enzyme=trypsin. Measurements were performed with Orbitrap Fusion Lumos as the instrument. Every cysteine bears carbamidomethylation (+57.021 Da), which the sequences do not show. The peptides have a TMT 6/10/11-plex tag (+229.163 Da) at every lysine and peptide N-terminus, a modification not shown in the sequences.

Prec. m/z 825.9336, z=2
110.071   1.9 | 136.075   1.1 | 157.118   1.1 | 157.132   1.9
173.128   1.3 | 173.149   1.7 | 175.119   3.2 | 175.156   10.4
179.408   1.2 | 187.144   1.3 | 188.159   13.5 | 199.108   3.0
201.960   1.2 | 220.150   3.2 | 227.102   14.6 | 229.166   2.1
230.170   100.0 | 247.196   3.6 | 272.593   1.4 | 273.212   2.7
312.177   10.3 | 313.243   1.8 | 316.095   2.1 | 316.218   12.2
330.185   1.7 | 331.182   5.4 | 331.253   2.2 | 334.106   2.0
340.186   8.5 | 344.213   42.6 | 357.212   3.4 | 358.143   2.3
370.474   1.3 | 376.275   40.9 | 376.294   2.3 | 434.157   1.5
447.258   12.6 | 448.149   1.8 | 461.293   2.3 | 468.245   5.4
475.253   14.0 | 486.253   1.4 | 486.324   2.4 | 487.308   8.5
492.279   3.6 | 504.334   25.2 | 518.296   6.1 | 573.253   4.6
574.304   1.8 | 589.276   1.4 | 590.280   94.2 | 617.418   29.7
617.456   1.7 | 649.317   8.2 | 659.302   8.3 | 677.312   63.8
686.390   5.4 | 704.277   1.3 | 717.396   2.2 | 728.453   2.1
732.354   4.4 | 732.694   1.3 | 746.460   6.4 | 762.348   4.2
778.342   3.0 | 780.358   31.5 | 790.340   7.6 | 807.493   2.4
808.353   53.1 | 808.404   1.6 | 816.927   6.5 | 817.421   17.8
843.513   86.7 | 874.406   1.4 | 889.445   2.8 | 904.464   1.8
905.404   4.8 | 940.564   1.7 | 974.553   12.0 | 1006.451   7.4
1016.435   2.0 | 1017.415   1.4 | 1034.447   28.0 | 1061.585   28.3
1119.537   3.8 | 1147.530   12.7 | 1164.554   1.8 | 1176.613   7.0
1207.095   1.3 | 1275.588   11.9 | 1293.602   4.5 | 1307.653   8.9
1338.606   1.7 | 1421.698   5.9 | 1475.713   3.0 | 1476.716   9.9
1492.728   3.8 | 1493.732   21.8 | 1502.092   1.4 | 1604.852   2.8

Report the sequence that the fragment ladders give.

With a charge of 2+, the precursor at m/z 825.9336 amounts to 1649.853 Da as a neutral molecule.

y ladder, starting at 19.018 for water plus a proton, read from the C-terminus:
y1 376.275: +357.257 = K(+229.16)
y2 504.334: +128.059 = Q
y3 617.418: +113.084 = L/I
y4 746.460: +129.042 = E
y5 843.513: +97.053 = P
y6 974.553: +131.040 = M
y7 1061.585: +87.032 = S
y8 1176.613: +115.028 = D
y9 1307.653: +131.040 = M
How far from the last y ion to MH+? 343.21 = N with the terminal +229.16

b series, read from the N-terminus, beginning at a proton (1.007):
b1 344.213: +343.206 = N with the terminal +229.16
b2 475.253: +131.040 = M
b3 590.280: +115.027 = D
b4 677.312: +87.032 = S
b5 808.353: +131.041 = M
b6 905.404: +97.051 = P
b7 1034.447: +129.043 = E
b8 1147.530: +113.083 = L/I
b9 1275.588: +128.058 = Q
Delta (MH+ - H2O - last b): 357.26 = K(+229.16)

Peptide match NMDSMPELQK; calc. mass 1649.852 Da. Caveat: nothing in these steps tells L from I.

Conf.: 0.99
Fragment annotation: 230.170 = tag ion; 590.280 = b3; 843.513 = y5; 677.312 = b4; 808.353 = b5; 344.213 = b1; 376.275 = y1; 780.358 = a5; 617.418 = y3; 1061.585 = y7; 1034.447 = b7; 504.334 = y2; 817.421 = prec-NH3^2; 227.102 = internal-PE; 475.253 = b2; 1147.530 = b8; 447.258 = a2; 316.218 = a1; 974.553 = y6; 1275.588 = b9; 1307.653 = y9; 340.186 = internal-PEL; 487.308 = y2-NH3; 659.302 = b4-H2O; 649.317 = a4; 790.340 = b5-H2O; 1006.451 = a7; 1176.613 = y8; 816.927 = prec-H2O^2; 746.460 = y4; 468.245 = internal-PELQ; 905.404 = b6; 573.253 = b3-NH3; 1119.537 = a8; 199.108 = internal-PE-CO; 486.324 = y2-H2O; 358.143 = internal-MPE; 728.453 = y4-H2O; 316.095 = internal-MDS-H2O; 1016.435 = b7-H2O; 334.106 = internal-MDS; 1017.415 = b7-NH3